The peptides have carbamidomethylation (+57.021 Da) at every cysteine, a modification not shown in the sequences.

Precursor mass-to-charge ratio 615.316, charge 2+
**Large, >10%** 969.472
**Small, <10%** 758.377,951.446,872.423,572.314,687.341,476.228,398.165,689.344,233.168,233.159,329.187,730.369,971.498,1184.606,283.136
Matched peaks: 969.472 y10; 758.377 y8; 872.423 y9; 572.314 y6; 687.341 y7; 398.165 internal-PNAD
Top candidate: FIPNADGSVGPR
Confidence: near certain
Molecular formula: C54H84N16O17; Share of listed intensity explained: 85%; Bonds covered: 5 of 11; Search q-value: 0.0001; Protein: 3-methylmercaptopropionyl-CoA dehydrogenase (CCNA_00078, A0A0H3C3Q3); Species: Caulobacter vibrioides; Measured neutral mass: 1228.617 Da

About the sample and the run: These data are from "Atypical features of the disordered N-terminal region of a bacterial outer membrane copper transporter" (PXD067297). The specimen is from Caulobacter vibrioides NA1000. Recorded for this sample: strain: NA1000; medium: PYE. The proteins had been digested by trypsin. Acquired on timsTOF Pro.